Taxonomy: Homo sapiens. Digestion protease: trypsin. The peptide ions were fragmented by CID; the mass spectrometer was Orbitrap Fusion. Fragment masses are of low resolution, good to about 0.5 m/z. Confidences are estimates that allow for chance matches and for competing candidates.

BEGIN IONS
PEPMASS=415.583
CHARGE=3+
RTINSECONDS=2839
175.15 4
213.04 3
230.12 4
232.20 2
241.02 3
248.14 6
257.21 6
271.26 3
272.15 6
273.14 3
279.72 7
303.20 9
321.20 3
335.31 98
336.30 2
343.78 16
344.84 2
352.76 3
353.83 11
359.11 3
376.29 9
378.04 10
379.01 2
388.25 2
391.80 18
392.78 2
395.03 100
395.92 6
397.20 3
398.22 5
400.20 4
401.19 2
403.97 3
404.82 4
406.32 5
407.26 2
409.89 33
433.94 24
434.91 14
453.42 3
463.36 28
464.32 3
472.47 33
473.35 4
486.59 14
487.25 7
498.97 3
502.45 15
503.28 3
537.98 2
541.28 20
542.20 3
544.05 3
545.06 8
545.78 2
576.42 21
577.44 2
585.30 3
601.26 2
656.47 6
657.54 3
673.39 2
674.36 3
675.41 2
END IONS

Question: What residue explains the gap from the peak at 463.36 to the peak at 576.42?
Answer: The residue matching the gap of 113.06 is leucine or isoleucine (L/I), residue mass 113.08.

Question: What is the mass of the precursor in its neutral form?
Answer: Neutral mass = 3 × (m/z − 1.00728) = 1243.727 Da.

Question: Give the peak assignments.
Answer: y1 +K(+229.16) at 376.29, y2 +S at 463.36, y3 +L at 576.42, b3 +(+229.16)-SSH at 541.28, b4²⁺ +Q at 335.31, b5²⁺ +L at 391.80, y4-H2O²⁺ at 343.78, parent-H2O³⁺ at 409.89, y2 M+1 at 464.32, b3 M+1 at 542.20, y3 M+1 at 577.44

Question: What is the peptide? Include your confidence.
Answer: (+229.16)-SSHQLSK(+229.16) - 0.95

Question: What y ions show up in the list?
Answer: y1, y2 and y3.

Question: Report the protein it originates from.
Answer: Bridge-like lipid transfer protein family member 1 (BLTP1, Q2LD37), residues 2915 to 2921.

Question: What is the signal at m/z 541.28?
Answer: m/z 541.28: b3, the first 3 residues (SSH), charge 1+.

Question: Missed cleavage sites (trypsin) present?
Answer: Zero missed sites.